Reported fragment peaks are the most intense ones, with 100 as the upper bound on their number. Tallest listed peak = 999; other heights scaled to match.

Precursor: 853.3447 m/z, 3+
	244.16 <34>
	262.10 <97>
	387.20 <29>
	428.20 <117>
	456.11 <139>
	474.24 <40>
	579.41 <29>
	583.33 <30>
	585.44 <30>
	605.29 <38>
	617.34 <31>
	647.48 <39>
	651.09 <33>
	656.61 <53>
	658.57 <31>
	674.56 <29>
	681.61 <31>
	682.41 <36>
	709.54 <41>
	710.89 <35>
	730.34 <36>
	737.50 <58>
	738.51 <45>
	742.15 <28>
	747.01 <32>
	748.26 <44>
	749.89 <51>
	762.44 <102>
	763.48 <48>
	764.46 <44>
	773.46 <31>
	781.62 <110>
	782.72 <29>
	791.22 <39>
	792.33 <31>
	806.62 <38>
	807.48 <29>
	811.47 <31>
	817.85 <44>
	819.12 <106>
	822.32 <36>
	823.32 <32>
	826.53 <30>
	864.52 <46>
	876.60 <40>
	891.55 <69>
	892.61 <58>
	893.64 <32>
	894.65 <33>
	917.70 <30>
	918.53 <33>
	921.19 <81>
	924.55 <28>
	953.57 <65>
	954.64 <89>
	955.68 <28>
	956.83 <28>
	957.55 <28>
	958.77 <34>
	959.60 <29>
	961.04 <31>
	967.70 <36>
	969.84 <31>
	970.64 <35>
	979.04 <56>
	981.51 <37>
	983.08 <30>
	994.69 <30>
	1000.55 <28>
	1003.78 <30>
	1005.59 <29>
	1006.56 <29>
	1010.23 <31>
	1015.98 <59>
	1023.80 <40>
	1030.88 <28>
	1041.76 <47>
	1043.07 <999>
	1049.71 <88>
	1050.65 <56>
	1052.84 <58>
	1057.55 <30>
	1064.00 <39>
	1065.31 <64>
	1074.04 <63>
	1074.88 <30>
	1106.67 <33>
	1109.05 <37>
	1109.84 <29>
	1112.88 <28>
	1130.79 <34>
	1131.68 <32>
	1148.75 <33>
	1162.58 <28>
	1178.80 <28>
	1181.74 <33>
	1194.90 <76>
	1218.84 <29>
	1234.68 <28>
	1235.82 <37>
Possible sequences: no reliable match

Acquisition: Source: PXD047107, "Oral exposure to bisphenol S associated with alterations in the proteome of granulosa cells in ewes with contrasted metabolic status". Taxon: Ovis aries. Conditions of this sample: strain: Ile-de-France; material: granulosa cells from preovulatory follicles; fraction: gel band 2. The proteins were cleaved with trypsin. Measurements were performed with LTQ Orbitrap Velos as the instrument. Fragment masses are of low resolution, good to about 0.5 m/z.